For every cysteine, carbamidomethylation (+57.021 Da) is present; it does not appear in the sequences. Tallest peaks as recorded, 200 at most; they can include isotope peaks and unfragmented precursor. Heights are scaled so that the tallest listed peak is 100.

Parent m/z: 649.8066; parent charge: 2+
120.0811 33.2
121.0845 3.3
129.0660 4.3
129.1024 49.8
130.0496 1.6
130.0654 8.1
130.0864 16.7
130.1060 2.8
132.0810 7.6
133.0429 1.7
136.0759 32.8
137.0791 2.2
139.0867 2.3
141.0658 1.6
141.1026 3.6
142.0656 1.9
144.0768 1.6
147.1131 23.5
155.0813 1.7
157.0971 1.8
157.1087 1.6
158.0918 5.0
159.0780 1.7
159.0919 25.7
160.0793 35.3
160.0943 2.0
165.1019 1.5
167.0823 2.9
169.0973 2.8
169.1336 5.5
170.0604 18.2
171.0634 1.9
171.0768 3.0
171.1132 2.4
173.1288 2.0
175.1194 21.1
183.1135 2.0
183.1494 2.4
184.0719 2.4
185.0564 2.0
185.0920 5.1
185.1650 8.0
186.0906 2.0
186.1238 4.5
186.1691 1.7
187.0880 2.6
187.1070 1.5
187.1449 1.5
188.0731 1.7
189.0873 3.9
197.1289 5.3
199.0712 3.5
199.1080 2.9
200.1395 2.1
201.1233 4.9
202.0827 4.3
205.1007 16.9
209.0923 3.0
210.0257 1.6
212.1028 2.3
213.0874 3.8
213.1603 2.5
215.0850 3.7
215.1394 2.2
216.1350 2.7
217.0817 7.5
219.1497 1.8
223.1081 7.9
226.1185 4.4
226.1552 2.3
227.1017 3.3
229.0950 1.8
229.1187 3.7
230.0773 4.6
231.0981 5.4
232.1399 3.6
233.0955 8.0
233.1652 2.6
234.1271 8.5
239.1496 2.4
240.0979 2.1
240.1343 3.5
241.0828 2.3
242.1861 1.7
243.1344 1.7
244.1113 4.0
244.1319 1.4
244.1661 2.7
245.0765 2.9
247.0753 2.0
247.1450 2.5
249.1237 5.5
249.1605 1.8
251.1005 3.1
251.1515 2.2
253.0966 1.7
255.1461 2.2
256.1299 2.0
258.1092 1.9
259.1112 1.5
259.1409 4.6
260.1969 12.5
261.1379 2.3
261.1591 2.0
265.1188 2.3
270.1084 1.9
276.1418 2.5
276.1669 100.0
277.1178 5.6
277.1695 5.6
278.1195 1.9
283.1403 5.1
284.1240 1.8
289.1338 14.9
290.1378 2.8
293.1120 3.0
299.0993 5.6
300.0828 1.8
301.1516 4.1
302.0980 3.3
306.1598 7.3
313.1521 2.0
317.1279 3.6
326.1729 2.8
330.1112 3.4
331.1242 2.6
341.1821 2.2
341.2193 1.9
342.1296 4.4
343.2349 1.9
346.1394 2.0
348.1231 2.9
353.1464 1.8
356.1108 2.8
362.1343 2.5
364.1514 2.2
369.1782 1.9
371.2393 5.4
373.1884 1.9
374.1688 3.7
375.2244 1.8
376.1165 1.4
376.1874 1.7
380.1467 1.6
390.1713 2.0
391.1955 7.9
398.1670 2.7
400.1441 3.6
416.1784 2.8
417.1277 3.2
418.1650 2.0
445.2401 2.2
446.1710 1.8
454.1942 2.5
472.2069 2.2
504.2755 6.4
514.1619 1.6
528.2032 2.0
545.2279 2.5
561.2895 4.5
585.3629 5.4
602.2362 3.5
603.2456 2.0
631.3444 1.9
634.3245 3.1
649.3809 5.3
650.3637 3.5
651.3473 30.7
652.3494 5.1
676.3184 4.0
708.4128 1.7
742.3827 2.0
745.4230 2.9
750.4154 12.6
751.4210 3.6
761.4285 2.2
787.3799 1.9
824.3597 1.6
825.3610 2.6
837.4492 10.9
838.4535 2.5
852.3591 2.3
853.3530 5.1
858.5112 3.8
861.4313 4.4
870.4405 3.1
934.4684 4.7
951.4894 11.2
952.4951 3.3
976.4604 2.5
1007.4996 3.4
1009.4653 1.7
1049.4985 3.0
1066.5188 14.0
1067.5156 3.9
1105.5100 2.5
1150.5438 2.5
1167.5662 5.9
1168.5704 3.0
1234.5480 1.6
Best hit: MTDNSVFIDTR
How sure: high, 99%
Mods: none | Chemical formula: C54H87N15O20S | Monoisotopic mass: 1297.5973 Da | Precursor error: +1.1 ppm | Explained intensity: 31% | Bonds covered: 9 of 10 | From protein: FunZ protein, putative (TDE_1795, Q73LR7) | Position in protein: 283-293 | Organism: Treponema denticola | Precursor neutral mass: 1297.599 Da | Order not fixed by the main ion series: V6-F7
Fragment assignments: y2 276.1669 | imm(F) 120.0811 | y1 175.1194 | a2 205.1007 | y9 1066.5188 | y6 750.4154 | y8 951.4894 | y7 837.4492 | b2 233.0955 | y3 391.1955 | y4 504.2755 | y10 1167.5662 | y2+i 277.1695 | int(NSV-H2O) 283.1403 | y1-NH3 158.0918 | y8-NH3 934.4684 | y2-NH3 259.1409 | int(NSV) 301.1516 | y9+i 1067.5156 | b2-H2O 215.0850 | y3-NH3 374.1688 | y6+i 751.4210 | b3-H2O 330.1112 | imm(F)+i 121.0845 | y8+i 952.4951 | y5-NH3 634.3245 | y10+i 1168.5704 | y9-NH3 1049.4985 | b3 348.1231 | int(DNSV) 416.1784 | int(TDN) 331.1242 | y7+i 838.4535 | y10-NH3 1150.5438 | int(FID) 376.1874 | y1-H2O 157.1087
Likely also present: WFESYEEDGKDGEDIK, charge 3, m/z 649.62; its peaks: y1 147.1131 | y2 260.1969 | y3 375.2244 | y5 561.2895 | y6 676.3184 | y8 861.4313 | y9 976.4604 | y10 1105.5100 | y11 1234.5480

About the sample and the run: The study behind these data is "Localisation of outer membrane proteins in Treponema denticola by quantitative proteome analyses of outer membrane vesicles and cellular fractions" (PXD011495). The sample was taken from Treponema denticola ATCC 35405. Recorded for this sample: strain: ATCC 35405. enzyme=trypsin. Precursors were fragmented using HCD; instrument: Q Exactive.